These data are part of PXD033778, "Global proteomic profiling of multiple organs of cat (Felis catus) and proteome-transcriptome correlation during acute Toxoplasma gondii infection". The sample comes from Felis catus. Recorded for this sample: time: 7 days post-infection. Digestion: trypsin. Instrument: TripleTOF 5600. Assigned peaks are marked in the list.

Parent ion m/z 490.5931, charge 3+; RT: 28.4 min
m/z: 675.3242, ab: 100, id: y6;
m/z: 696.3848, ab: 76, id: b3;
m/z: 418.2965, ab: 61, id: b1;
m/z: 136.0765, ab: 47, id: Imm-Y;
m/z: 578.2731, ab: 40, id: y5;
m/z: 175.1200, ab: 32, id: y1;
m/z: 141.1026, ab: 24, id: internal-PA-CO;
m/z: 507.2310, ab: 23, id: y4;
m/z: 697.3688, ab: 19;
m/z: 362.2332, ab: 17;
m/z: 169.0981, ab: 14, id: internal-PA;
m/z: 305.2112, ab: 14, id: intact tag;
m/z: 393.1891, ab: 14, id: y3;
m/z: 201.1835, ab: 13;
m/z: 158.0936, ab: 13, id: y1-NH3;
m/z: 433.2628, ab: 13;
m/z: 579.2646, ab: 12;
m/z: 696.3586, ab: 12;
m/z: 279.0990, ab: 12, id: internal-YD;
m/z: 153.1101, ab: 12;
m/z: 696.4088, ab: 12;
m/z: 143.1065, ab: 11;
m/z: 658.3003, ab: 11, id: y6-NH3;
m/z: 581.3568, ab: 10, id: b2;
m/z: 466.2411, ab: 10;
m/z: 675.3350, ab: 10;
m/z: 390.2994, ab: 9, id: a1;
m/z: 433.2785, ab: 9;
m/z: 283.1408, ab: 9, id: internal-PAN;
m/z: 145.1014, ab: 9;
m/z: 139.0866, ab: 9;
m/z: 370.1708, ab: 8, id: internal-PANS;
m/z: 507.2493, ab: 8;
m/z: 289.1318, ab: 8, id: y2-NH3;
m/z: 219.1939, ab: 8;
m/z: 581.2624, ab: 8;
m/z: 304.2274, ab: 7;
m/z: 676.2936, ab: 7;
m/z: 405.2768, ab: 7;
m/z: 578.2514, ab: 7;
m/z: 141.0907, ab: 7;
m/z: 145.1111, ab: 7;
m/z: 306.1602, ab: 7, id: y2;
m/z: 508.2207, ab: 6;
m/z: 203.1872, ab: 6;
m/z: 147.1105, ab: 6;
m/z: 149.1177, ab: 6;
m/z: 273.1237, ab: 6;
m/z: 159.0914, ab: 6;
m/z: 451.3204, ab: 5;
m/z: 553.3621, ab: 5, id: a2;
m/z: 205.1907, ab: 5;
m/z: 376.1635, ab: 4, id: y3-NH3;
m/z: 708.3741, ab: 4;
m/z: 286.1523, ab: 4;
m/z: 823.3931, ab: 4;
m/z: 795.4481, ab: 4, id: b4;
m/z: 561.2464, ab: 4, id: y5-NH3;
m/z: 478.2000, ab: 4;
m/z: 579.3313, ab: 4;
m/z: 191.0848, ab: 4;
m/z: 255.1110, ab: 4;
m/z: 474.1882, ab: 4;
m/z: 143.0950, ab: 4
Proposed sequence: (itraq8)-LYDVPANSMR
P(correct): 99%
Could also be: none
Modified residues: an iTRAQ 8-plex tag on the N-terminus
Formula: C57[13C]7H104N17[15N]O19S
Theoretical neutral mass: 1468.7651 Da
Matched intensity: 64%
Bonds covered: 9 of 9
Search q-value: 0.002
Species: Felis catus
Residues whose order the peaks leave open: none